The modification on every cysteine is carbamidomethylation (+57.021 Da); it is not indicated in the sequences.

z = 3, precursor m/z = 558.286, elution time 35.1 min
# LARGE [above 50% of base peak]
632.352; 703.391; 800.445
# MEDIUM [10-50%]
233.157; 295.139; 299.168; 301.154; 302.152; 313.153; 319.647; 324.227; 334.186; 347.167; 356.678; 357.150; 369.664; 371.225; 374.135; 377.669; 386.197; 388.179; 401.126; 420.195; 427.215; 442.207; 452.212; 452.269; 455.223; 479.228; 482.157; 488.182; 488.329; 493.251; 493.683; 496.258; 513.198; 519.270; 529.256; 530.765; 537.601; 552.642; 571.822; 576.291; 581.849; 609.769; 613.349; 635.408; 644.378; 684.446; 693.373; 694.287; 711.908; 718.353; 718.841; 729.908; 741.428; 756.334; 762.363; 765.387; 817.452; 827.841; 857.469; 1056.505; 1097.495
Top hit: IAADDNATTPALTGWR
Confidence: 90%
Next best: none close
Mods: none | Molecular formula: C72H113N21O25 | Theoretical neutral mass: 1671.8216 Da | Intensity explained: 22% | Backbone bonds with an ion: 4 of 15 | Neutral mass: 1671.836 Da | Residues whose order the peaks leave open: I1-T9, T13-R16
Fragment matches:
519.27,y4
632.35,y5
703.39,y6
800.45,y7
493.25,y9-NH3++

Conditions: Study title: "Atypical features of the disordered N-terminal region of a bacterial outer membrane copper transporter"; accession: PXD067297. Derived from Caulobacter vibrioides NA1000. Sample conditions: strain: NA1000; medium: PYE. The enzyme used for digestion was trypsin. The instrument used was timsTOF Pro.